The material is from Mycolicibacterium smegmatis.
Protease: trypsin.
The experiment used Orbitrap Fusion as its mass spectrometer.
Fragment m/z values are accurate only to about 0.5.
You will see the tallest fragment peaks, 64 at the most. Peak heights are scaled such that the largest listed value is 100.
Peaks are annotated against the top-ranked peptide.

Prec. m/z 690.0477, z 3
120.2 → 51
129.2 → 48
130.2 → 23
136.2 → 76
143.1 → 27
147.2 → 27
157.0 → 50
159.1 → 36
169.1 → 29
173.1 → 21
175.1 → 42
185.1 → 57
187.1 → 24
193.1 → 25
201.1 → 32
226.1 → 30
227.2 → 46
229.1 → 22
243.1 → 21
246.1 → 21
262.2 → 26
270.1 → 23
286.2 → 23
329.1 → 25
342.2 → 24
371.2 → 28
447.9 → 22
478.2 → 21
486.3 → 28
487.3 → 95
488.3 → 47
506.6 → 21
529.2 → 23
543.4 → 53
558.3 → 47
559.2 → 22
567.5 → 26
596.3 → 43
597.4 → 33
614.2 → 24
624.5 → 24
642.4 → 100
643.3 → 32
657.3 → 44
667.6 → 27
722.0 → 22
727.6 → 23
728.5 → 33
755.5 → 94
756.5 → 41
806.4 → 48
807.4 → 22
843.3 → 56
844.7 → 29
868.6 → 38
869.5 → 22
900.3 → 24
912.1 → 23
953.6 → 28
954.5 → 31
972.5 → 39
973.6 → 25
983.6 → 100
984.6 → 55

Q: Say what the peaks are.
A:
* 147.2 = y1
* 262.2 = y2
* 487.3 = y4
* 558.3 = y5
* 728.5 = y7
* 972.5 = y9
* 543.4 = y10^2
* 642.4 = b6
* 755.5 = b7
* 868.6 = b8
* 983.6 = b9
* 129.2 = y1-18
* 226.1 = b2-18
* 227.2 = b2-17
* 657.3 = y12^2 or y6
* 559.2 = y5 13C
* 643.3 = b6 13C
* 756.5 = b7 13C
* 869.5 = b8 13C
* 973.6 = y9 13C
* 984.6 = b9 13C

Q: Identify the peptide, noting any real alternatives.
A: SRADIVILDIEDAVAPKDK, probability 99%

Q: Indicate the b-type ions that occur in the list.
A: b6, b7, b8 and b9.

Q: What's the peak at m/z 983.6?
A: mz=983.6; ion=b9; description=the first 9 residues (SRADIVILD), charge 1+

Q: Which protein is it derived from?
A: HpcH/HpaI aldolase/citrate lyase family protein, putative (MSMEG_2667, A0QVR7), residues 44 to 62.

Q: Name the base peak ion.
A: Assignment for m/z 983.6: b9, i.e. the first 9 residues (SRADIVILD), charge 1+.